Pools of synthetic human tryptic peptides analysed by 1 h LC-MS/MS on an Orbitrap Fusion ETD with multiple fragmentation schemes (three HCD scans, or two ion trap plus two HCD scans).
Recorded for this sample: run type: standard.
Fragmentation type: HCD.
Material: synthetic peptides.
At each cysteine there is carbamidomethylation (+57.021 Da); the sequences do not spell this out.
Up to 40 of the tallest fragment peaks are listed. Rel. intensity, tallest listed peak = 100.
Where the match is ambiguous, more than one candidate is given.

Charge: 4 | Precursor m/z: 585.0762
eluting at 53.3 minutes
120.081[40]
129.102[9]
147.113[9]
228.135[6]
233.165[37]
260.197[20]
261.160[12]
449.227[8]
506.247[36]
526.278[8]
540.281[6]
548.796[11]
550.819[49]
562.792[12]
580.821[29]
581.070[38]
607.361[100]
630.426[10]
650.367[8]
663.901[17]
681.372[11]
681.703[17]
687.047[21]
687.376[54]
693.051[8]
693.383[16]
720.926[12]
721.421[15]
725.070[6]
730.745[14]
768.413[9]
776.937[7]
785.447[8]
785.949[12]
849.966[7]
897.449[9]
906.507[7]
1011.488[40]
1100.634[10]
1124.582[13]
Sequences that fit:
1. FLQHIEENIINENILKEIK - almost certain, 99%
PTMs: none
Molecular formula: C106H173N27O32
Monoisotopic mass: 2336.2740 Da
Share of listed intensity explained: 82%
Precursor neutral mass: 2336.276 Da
Fragment annotation: {"120.081": "immonium F", "129.102": "y1-H2O", "147.113": "y1", "228.135": "internal NI", "233.165": "a2", "260.197": "y2", "261.160": "b2", "449.227": "b7++", "506.247": "b8++", "526.278": "b4", "550.819": "y9++", "562.792": "b9++", "580.821": "parent-NH3++++", "581.070": "parent-NH3++++ iso1", "607.361": "y10++", "630.426": "y5", "663.901": "y11++", "693.051": "y17+++", "693.383": "y17+++ iso1", "720.926": "y12++", "721.421": "y12++ iso1", "730.745": "y18+++", "768.413": "b6", "776.937": "y13-NH3++", "785.447": "y13++", "785.949": "y13++ iso1", "849.966": "y14++", "897.449": "b7", "906.507": "y15++", "1011.488": "b8", "1100.634": "y9", "1124.582": "b9"}